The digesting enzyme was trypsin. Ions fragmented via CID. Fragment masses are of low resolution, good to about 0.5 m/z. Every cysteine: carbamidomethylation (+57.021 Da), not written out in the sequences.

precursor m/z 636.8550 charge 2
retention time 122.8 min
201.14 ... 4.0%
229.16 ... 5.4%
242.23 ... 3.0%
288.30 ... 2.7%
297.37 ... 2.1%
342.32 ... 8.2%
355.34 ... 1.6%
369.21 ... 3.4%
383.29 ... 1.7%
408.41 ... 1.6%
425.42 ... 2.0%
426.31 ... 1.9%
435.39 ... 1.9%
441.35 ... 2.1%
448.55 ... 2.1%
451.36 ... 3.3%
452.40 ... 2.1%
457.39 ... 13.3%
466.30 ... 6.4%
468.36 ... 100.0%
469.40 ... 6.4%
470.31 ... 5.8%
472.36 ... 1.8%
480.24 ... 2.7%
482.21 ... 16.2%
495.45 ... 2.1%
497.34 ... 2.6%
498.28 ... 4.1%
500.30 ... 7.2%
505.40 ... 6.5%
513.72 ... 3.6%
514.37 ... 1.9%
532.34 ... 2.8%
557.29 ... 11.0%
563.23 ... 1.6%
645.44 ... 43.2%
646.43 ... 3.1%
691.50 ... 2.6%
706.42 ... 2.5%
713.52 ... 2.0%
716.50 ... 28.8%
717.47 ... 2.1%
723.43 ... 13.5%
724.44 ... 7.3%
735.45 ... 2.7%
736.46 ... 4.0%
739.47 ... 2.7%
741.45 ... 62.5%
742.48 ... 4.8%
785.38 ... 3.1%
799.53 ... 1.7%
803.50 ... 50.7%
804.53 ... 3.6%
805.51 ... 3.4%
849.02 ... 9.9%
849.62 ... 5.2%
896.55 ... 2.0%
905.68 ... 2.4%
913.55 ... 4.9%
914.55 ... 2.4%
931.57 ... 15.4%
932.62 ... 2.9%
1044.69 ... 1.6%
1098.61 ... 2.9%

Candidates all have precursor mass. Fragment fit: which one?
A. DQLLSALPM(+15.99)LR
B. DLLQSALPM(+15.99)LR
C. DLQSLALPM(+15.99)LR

DLLQSALPM(+15.99)LR, candidate B. Matched b and y ions by option: 10 for A, 15 for B and 10 for C.

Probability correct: 0.99
Matched peaks: 741.45 b7, 803.50 y7, 645.44 y5, 716.50 y6, 931.57 y8, 723.43 b7-H2O, 457.39 y8-H2O^2, 557.29 b5, 342.32 b3, 466.30 y8^2, 470.31 b4, 229.16 b2, 913.55 y8-H2O, 742.48 b7 M+1, 201.14 a2, 804.53 y7 M+1, 646.43 y5 M+1, 1098.61 b10, 932.62 y8 M+1, 532.34 y4, 288.30 y2, 717.47 y6 M+1, 713.52 a7, 514.37 y4-H2O, 435.39 y3